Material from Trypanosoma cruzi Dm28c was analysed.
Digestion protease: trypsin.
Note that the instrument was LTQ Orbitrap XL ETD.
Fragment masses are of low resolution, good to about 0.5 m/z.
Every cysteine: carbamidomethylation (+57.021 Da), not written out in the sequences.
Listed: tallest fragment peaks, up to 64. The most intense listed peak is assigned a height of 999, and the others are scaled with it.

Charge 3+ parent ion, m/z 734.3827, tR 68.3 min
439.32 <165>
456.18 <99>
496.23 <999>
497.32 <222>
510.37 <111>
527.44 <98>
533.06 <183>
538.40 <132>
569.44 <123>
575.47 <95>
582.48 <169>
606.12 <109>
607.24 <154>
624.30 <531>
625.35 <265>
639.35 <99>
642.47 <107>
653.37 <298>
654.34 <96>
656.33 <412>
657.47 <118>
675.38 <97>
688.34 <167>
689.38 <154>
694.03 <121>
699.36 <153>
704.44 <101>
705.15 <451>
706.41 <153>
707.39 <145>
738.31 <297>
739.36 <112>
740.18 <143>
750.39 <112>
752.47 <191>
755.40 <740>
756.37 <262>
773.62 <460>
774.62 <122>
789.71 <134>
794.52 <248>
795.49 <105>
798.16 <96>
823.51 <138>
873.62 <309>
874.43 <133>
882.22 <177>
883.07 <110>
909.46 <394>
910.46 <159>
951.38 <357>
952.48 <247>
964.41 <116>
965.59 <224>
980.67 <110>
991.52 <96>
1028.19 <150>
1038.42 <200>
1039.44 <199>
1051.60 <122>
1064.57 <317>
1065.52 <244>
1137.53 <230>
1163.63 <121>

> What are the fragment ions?
y3 +YEK = 439.32, y4 +G = 496.23, y5 +Q = 624.30, y7 +AV = 794.52, y8 +D = 909.46, y9 +E = 1038.42, y10 +V = 1137.53, y10(2+) = 569.44, y12(2+) +LV = 675.38, y14(2+) +VP = 773.62, y16(2+) +AE = 873.62, b4 = 456.18, b6 +AE = 656.33, b7 +V = 755.40, b9 +PL = 965.59, b10 +V = 1064.57, b10(2+) = 533.06, b11 +V = 1163.63, b11(2+) = 582.48, b13(2+) +ED = 704.44, b14(2+) +A = 740.18, b15(2+) +V = 789.71, b17(2+) +QG = 882.22, b19(2+) +YE = 1028.19, y5-17 = 607.24, b6-17 = 639.35, y4 iso1 = 497.32, y5 iso1 = 625.35, b6 iso1 = 657.47, b7 iso1 = 756.37, y7 iso1 = 795.49, y8 iso1 = 910.46, b10 iso1 = 1065.52

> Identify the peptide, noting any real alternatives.
IENVAEVPLVVEDAVQGYEK (0.99)

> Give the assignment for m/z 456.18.
m/z 456.18: b4, the first 4 residues (IENV), charge 1+.

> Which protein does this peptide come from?
60S ribosomal protein L4 (TCDM_04279, V5BH60), residues 202 to 221.

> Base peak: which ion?
The peak at m/z 496.23 comes from y4, that is, the last 4 residues (GYEK), charge 1+.

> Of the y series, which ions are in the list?
y3, y4, y5, y7, y8, y9, y10, y12, y14 and y16.